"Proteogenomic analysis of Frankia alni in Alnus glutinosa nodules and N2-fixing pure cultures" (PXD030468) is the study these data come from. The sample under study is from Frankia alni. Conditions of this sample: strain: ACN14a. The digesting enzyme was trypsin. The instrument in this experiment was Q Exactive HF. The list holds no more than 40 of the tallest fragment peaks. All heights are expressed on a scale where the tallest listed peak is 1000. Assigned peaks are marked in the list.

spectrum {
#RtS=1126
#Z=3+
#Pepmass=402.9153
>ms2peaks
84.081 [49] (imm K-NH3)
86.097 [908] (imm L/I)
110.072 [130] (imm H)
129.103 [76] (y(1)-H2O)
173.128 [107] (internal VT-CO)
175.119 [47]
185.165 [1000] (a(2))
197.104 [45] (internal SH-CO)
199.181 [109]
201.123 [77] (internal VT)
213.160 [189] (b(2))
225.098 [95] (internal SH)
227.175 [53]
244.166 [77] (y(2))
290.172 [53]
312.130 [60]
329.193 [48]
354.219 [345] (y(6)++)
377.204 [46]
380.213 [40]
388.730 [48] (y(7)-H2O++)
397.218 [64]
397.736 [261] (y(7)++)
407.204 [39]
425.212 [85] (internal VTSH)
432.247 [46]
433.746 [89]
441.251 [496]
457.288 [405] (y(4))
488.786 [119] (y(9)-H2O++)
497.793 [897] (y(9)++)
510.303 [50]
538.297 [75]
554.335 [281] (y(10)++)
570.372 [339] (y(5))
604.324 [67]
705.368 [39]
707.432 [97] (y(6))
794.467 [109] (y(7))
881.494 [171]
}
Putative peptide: VIVTSHLGRPK
Est. probability: 0.99
Chemical formula: C54H95N17O14 | Precursor mass error: -0.3 ppm | Share of listed intensity explained: 78% | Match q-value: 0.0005 | Order not shown by the fragments: V3-T4, G8-R9, P10-K11